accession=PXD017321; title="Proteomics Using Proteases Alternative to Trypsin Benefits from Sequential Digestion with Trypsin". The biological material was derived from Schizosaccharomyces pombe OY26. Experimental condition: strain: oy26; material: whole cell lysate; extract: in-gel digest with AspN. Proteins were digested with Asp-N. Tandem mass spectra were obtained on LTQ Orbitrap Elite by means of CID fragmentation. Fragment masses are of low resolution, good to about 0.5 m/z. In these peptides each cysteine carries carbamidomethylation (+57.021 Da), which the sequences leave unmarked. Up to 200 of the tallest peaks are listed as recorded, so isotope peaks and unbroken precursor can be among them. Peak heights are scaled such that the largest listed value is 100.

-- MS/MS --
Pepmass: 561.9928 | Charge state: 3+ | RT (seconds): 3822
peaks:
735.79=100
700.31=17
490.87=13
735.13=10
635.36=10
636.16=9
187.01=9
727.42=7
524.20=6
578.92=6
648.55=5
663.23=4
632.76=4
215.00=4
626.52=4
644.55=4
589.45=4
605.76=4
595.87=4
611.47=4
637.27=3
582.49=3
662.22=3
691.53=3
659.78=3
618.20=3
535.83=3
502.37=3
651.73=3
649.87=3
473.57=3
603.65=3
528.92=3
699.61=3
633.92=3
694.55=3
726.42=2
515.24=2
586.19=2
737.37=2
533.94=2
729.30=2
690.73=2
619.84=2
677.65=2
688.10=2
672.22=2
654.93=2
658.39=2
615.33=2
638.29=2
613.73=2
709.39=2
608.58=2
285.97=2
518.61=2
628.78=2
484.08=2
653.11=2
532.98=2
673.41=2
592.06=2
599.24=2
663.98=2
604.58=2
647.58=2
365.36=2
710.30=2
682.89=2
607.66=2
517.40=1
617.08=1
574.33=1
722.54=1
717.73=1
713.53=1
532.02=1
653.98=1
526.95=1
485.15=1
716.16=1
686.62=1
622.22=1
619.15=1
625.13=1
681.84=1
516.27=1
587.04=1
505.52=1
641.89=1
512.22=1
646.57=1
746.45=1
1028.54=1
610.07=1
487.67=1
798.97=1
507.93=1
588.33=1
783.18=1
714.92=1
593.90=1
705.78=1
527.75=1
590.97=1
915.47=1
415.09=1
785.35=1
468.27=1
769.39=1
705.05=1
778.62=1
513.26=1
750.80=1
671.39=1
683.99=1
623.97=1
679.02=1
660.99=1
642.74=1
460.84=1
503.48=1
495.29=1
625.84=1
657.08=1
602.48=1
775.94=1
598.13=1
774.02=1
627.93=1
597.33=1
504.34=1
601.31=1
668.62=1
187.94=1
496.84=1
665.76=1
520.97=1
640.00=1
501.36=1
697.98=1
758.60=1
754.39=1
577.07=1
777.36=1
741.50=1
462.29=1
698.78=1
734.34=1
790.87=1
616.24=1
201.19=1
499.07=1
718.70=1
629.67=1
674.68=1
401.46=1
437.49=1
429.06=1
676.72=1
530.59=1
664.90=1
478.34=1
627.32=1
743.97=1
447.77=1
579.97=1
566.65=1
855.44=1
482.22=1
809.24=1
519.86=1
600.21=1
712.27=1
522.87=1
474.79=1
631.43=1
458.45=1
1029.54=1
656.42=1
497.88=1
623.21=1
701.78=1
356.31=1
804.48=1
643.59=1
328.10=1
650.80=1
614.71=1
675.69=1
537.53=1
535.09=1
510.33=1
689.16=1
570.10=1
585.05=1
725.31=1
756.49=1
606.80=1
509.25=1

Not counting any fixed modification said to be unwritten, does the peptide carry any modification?
No, there is none to report.

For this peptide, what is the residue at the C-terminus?
Residue: lysine (K).

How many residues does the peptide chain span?
Its length is 15 residues.

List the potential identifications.
DVAEIKLGENIQKVK, firm

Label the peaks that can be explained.
a2 at 187.01, b2 at 215.00, y13³⁺ at 490.87, y4 at 502.37, y4 13C at 503.48, y10²⁺ at 578.92, y11²⁺ at 635.36, y12²⁺ at 700.31, y13²⁺ at 735.79

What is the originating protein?
Stress response protein ish1 (ish1, Q9Y7X6), residues 642 to 656.

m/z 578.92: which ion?
m/z 578.92 corresponds to y10²⁺, i.e. the last 10 residues (KLGENIQKVK), charge 2+.

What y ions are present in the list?
y4, y10, y11, y12 and y13.

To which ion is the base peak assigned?
m/z 735.79 is due to y13²⁺, that is, the last 13 residues (AEIKLGENIQKVK), charge 2+.